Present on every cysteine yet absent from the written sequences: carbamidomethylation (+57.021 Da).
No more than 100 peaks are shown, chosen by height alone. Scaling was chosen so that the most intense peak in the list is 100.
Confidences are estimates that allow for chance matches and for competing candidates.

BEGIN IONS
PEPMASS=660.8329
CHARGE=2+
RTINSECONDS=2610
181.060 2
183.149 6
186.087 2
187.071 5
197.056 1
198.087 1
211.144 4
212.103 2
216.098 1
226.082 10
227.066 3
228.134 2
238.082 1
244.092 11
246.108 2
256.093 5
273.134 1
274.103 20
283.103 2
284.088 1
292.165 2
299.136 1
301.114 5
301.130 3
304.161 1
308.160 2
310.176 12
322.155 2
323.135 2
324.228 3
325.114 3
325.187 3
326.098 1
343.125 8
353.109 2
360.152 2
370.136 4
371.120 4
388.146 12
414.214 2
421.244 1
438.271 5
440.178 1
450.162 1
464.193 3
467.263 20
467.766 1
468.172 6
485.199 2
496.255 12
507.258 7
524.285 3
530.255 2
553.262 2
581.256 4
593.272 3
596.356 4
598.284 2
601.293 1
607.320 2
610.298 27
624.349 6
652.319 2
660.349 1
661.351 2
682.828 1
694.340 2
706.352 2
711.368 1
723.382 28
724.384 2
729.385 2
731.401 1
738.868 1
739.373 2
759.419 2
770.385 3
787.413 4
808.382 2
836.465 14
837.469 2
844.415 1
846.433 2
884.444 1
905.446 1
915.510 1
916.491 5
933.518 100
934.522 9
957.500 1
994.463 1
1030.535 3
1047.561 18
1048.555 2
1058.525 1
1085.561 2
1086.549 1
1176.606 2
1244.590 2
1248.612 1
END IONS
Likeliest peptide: SGENPLLNWYK (confidence 0.99)
Modifications: none
Formula: C61H89N15O18
Monoisotopic mass: 1319.6510 Da
Error: +0.2 ppm
Backbone bonds with an ion: 8 of 10
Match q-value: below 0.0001
Organism: Chaetomium thermophilum
Neutral mass: 1319.651 Da
Order not shown by the fragments: S1-G2, Y10-K11
Peak identities:
310.176,y2+ +YK
496.255,y3+ +W
610.298,y4+ +N
723.382,y5+ +L
836.465,y6+ +L
933.518,y7+ +P
467.263,y7++
1047.561,y8+ +N
524.285,y8++
1176.606,y9+ +E
274.103,b3+ +SGE
388.146,b4+ +N
485.199,b5+ +P
598.284,b6+ +L
711.368,b7+ +L
292.165,y2-H2O+
593.272,y4-NH3+
706.352,y5-NH3+
916.491,y7-NH3+
1030.535,y8-NH3+
256.093,b3-H2O+
370.136,b4-H2O+
371.120,b4-NH3+
468.172,b5-NH3+
581.256,b6-NH3+
694.340,b7-NH3+
808.382,b8-NH3+
994.463,b9-NH3+
246.108,a3+
360.152,a4+
652.319,p-NH3++
183.149,PL-CO internal
187.071,GE internal
211.144,PL internal
212.103,NP internal
216.098,EN-CO internal
226.082,EN-H2O internal
228.134,LN internal
244.092,EN internal
273.134,NW-CO internal
283.103,GEN-H2O internal
301.114,GEN internal
301.130,NW internal
324.228,PLL internal
325.187,NPL internal
414.214,LNW internal
438.271,NPLL internal
464.193,NWY internal
624.349,PLLNW internal
787.413,PLLNWY internal
467.766,y7++ isotope
724.384,y5+ isotope
837.469,y6+ isotope
934.522,y7+ isotope
1048.555,y8+ isotope

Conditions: Species: Thermochaetoides thermophila. Experimental condition: material: purified mitochondrial complex I. Cleaved with trypsin. Data were collected with HCD fragmentation on Orbitrap Fusion Lumos.